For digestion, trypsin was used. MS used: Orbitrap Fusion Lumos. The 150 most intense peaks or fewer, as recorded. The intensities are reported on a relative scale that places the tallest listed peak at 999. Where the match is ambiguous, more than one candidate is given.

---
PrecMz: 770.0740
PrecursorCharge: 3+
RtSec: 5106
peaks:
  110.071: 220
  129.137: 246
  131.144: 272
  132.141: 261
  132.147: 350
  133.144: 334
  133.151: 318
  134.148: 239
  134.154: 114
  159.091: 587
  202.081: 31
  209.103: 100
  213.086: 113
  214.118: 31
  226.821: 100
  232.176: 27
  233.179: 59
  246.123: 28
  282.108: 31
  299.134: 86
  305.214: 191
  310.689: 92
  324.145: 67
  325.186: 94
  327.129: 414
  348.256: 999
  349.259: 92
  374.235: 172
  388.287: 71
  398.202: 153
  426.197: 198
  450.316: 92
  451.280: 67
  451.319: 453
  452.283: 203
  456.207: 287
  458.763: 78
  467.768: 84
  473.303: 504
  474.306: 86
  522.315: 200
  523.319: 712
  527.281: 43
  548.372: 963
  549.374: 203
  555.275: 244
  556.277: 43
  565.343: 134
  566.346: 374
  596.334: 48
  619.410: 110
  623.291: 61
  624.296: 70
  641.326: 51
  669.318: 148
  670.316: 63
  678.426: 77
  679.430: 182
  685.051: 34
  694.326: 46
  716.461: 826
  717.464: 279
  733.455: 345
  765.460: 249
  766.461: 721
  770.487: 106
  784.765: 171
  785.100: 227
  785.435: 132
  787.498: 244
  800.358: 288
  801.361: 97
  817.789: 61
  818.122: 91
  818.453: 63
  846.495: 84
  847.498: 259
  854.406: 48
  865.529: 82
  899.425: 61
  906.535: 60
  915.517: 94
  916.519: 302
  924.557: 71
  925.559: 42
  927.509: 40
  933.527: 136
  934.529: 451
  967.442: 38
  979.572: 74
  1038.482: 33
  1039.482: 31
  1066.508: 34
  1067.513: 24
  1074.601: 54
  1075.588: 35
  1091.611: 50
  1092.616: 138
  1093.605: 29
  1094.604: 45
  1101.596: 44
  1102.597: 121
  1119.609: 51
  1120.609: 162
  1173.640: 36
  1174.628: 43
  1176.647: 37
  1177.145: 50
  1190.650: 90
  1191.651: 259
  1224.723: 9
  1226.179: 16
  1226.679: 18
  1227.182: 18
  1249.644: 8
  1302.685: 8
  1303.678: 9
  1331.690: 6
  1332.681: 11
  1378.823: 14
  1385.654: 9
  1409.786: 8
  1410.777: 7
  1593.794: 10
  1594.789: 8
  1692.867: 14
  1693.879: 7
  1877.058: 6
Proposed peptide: (+304.21)-C(+47.98)VNMVADLWHAPAPK(+304.21)
Match probability: 0.90
PTMs: a TMTpro tag on the N-terminus, trioxidation on C1 and a TMTpro tag on K15; Calculated mass: 2307.2001 Da; Matched intensity: 40%; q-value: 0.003
Ions assigned:
ion	m/z
imm. H	110.071
tag reporter	129.137
tag reporter	131.144
tag reporter	132.141
tag reporter	132.147
tag reporter	133.144
tag reporter	133.151
tag reporter	134.148
tag reporter	134.154
imm. W	159.091
tag ion	305.214
y1+	451.319
b1+	456.207
a2+	527.281
y2+	548.372
y2+ 13C	549.374
b2+	555.275
b2+ 13C	556.277
y3+	619.410
a3+	641.326
b3+	669.318
b3+ 13C	670.316
y4+	716.461
y4+ 13C	717.464
y5+	787.498
b4+	800.358
b4+ 13C	801.361
b5+	899.425
y6+	924.557
y6+ 13C	925.559
y7-NH3+	1093.605
y10+	1409.786